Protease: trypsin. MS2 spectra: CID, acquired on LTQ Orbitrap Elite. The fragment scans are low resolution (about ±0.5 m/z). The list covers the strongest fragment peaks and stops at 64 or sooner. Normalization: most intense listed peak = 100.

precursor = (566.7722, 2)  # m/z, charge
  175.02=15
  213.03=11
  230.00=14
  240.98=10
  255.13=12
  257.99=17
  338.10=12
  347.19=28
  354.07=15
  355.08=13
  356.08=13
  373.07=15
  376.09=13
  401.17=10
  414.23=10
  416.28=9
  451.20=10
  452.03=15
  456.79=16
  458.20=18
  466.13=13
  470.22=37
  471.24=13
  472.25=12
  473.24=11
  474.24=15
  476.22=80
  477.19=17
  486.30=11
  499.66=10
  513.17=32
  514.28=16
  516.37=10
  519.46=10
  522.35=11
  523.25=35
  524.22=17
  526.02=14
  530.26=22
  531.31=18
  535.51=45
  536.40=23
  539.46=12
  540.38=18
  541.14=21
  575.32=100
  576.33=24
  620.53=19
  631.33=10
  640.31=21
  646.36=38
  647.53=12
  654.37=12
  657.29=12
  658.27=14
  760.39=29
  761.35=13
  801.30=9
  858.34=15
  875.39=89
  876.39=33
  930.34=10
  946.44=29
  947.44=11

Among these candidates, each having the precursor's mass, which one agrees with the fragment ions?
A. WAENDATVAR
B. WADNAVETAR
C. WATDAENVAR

Choose B, WADNAVETAR.

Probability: 99%
Peak identities: 175.02 y1+; 257.99 b2+; 347.19 y3+; 373.07 b3+; 458.20 y4-H2O+; 470.22 b4-NH3+; 471.24 b4-NH3+ isotope; 476.22 y4+; 477.19 y4+ isotope; 575.32 y5+; 576.33 y5+ isotope; 646.36 y6+; 647.53 y6+ isotope; 657.29 b6+; 760.39 y7+; 761.35 y7+ isotope; 858.34 y8-NH3+; 875.39 y8+; 876.39 y8+ isotope; 946.44 y9+; 947.44 y9+ isotope